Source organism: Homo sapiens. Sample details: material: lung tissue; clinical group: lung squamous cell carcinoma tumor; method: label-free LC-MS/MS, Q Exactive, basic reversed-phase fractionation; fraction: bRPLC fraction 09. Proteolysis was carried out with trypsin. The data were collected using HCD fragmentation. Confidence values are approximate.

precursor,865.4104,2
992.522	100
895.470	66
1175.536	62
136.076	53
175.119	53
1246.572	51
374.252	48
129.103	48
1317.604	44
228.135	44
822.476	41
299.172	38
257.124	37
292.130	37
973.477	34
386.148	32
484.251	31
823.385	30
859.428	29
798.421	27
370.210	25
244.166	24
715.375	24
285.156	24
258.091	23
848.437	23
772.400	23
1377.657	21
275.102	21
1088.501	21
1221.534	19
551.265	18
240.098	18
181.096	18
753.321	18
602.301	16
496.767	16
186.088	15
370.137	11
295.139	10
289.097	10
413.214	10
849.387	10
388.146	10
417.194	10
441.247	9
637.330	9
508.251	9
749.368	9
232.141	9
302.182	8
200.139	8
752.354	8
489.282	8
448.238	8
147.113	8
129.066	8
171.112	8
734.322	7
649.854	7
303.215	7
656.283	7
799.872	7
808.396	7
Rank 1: [+43.0058]-ALGQAASDNSGPEDAKR
Probability: 0.99
PTMs: carbamylation on the N-terminus; Theoretical neutral mass: 1728.8027 Da; Precursor error: +2.0 ppm; Cleavages seen: 15 of 16; Order taken from the database: P12-E13
Fragment assignments:
992.522	100 [unassigned]
895.470	66 [unassigned]
1175.536	62 [y11+]
136.076	53 [unassigned]
175.119	53 [y1+]
1246.572	51 [y12+]
374.252	48 [y3+]
129.103	48 [unassigned]
1317.604	44 [y13+]
228.135	44 [b2+]
822.476	41 [unassigned]
299.172	38 [internal LGQ]
257.124	37 [internal GQA]
292.130	37 [unassigned]
973.477	34 [y9+]
386.148	32 [unassigned]
484.251	31 [b5+]
823.385	30 [unassigned]
859.428	29 [y8+]
798.421	27 [unassigned]
370.210	25 [internal LGQA]
244.166	24 [unassigned]
715.375	24 [y6+]
285.156	24 [b3+]
258.091	23 [unassigned]
848.437	23 [unassigned]
772.400	23 [y7+]
1377.657	21 [unassigned]
275.102	21 [unassigned]
1088.501	21 [y10+]
1221.534	19 [unassigned]
551.265	18 [unassigned]
240.098	18 [unassigned]
181.096	18 [unassigned]
753.321	18 [unassigned]
602.301	16 [unassigned]
496.767	16 [unassigned]
186.088	15 [unassigned]
370.137	11 [unassigned]
295.139	10 [unassigned]
289.097	10 [unassigned]
413.214	10 [b4+]
849.387	10 [unassigned]
388.146	10 [internal ASDN]
417.194	10 [unassigned]
441.247	9 [unassigned]
637.330	9 [unassigned]
508.251	9 [unassigned]
749.368	9 [unassigned]
232.141	9 [unassigned]
302.182	8 [unassigned]
200.139	8 [a2+]
752.354	8 [unassigned]
489.282	8 [y4+]
448.238	8 [unassigned]
147.113	8 [unassigned]
129.066	8 [unassigned]
171.112	8 [unassigned]
734.322	7 [unassigned]
649.854	7 [unassigned]
303.215	7 [y2+]
656.283	7 [unassigned]
799.872	7 [y16-NH3++]
808.396	7 [y16++]